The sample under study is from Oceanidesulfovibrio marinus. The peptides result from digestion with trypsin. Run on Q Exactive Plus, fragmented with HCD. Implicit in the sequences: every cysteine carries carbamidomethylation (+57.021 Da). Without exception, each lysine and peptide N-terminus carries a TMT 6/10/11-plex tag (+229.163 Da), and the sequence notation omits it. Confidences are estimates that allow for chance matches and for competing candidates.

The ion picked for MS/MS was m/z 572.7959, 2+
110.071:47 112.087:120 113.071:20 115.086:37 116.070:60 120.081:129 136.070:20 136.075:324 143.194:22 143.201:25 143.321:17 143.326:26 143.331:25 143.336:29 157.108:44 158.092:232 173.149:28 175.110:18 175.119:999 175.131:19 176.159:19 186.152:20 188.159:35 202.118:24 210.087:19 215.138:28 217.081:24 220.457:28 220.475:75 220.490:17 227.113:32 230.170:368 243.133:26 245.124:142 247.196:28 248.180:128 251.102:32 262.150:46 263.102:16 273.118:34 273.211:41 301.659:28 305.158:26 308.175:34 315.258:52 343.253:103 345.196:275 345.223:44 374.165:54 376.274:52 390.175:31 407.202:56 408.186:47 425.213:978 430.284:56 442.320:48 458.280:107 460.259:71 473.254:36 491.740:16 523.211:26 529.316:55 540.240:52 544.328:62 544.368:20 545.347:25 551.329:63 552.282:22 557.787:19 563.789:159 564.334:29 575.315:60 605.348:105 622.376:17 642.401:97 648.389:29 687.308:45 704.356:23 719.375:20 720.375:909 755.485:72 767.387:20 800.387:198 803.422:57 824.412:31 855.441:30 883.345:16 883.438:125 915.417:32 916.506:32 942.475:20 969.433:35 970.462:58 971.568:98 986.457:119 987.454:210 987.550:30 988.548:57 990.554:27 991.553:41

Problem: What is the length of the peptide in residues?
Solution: Peptide length = 7 residues.

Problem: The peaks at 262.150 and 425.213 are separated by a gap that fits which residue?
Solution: Gap 163.063: tyrosine (Y), residue mass 163.063.

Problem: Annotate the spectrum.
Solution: 112.087 (imm R-NH3) | 120.081 (imm F) | 136.075 (imm Y) | 157.108 (y_1-H2O) | 158.092 (y_1-NH3) | 175.119 (y_1) | 230.170 (cleaved tag) | 245.124 (y_2-NH3) | 251.102 (internal YS) | 262.150 (y_2) | 263.102 (internal FD) | 345.196 (b_1) | 407.202 (y_3-H2O) | 408.186 (y_3-NH3) | 425.213 (y_3) | 430.284 (a_2) | 458.280 (b_2) | 523.211 (y_4-NH3) | 540.240 (y_4) | 563.789 (parent-H2O^2) | 605.348 (b_3) | 687.308 (y_5) | 720.375 (b_4) | 800.387 (y_6) | 855.441 (a_5) | 883.438 (b_5) | 942.475 (a_6) | 970.462 (b_6)

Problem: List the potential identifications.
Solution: DLFDYSR - high, 99%

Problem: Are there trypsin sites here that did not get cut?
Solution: No, none.

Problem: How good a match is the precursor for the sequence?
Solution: Using the theoretical m/z of 572.7954, one obtains an error of +0.8 ppm.

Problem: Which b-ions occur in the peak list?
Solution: b1, b2, b3, b4, b5 and b6.